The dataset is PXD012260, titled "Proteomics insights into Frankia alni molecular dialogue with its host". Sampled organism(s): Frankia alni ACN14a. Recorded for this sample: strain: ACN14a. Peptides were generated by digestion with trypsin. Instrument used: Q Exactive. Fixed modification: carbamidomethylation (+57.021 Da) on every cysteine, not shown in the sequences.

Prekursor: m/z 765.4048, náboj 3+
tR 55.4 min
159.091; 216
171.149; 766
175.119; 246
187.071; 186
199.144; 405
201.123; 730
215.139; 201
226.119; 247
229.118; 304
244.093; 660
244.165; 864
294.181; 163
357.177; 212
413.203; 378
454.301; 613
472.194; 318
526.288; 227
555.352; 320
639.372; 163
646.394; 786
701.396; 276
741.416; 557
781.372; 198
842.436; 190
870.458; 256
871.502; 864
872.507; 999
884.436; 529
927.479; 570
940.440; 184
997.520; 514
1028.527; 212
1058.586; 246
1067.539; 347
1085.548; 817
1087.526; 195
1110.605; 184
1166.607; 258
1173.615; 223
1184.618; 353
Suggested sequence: VVGDTPVTDIIVGTGEGETPLPK [good]
Modifications: none
Molecular formula: C101H168N24O36
Theoretical neutral mass: 2293.2053 Da
Error: -5.5 ppm
Share of listed intensity explained: 64%
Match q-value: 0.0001
Measured neutral mass: 2293.193 Da
Residues whose order the peaks leave open: G3-D9, G17-E18, P20-L21, P22-K23
Assignments:
159.091; 216 unassigned
171.149; 766 a2
175.119; 246 unassigned
187.071; 186 internal-GE
199.144; 405 b2
201.123; 730 internal-VT
215.139; 201 unassigned
226.119; 247 unassigned
229.118; 304 internal-DI
244.093; 660 internal-GEG
244.165; 864 y2
294.181; 163 unassigned
357.177; 212 unassigned
413.203; 378 internal-DTPV
454.301; 613 y4
472.194; 318 unassigned
526.288; 227 internal-PVTDI
555.352; 320 y5
639.372; 163 internal-PVTDII
646.394; 786 unassigned
701.396; 276 unassigned
741.416; 557 y7
781.372; 198 unassigned
842.436; 190 unassigned
870.458; 256 y8
871.502; 864 unassigned
872.507; 999 unassigned
884.436; 529 b9
927.479; 570 y9
940.440; 184 unassigned
997.520; 514 b10
1028.527; 212 y10
1058.586; 246 unassigned
1067.539; 347 y11-H2O
1085.548; 817 y11
1087.526; 195 unassigned
1110.605; 184 b11
1166.607; 258 y12-H2O
1173.615; 223 unassigned
1184.618; 353 y12